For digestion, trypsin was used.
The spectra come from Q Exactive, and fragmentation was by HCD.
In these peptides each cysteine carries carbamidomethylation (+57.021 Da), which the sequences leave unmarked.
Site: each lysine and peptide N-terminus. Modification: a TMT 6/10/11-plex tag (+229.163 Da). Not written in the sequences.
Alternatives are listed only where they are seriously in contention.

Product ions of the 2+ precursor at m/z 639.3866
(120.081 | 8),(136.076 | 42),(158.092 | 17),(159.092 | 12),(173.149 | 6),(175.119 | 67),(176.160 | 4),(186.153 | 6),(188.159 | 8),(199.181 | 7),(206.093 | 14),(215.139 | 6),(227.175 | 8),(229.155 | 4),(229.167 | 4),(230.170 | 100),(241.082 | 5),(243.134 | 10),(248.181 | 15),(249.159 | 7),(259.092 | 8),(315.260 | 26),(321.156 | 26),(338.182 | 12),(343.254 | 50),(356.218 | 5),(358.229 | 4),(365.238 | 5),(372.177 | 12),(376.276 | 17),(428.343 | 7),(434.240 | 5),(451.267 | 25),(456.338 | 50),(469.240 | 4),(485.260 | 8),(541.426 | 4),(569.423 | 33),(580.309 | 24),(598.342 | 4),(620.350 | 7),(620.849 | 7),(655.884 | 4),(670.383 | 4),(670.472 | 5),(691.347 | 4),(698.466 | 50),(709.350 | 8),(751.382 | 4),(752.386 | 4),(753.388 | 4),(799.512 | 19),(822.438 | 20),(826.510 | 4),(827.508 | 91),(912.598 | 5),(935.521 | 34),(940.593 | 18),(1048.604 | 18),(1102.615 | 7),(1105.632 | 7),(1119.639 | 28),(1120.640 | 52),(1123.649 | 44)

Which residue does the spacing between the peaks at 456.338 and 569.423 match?
The separation is 113.085, consistent with leucine or isoleucine (L/I) at residue mass 113.084.

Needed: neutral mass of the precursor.
First m/z − 1.00728, then × 2: 1276.759 Da.

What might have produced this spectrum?
LLLEEIYR, probability 0.99

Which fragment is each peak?
Y immonium	136.076
y1-NH3	158.092
y1	175.119
internal LL-CO	199.181
internal LE-CO	215.139
internal LL	227.175
tag ion	230.170
internal EE-H2O	241.082
internal LE	243.134
internal EE	259.092
a1	315.260
y2-NH3	321.156
y2	338.182
b1	343.254
internal LLE	356.218
internal LEE	372.177
a2	428.343
y3-NH3	434.240
y3	451.267
b2	456.338
internal LLEE	485.260
a3	541.426
b3	569.423
y4	580.309
a4	670.472
y5-H2O	691.347
b4	698.466
y5	709.350
a5	799.512
y6	822.438
b5	827.508
a6	912.598
y7	935.521
b6	940.593

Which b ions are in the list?
b1, b2, b3, b4, b5 and b6.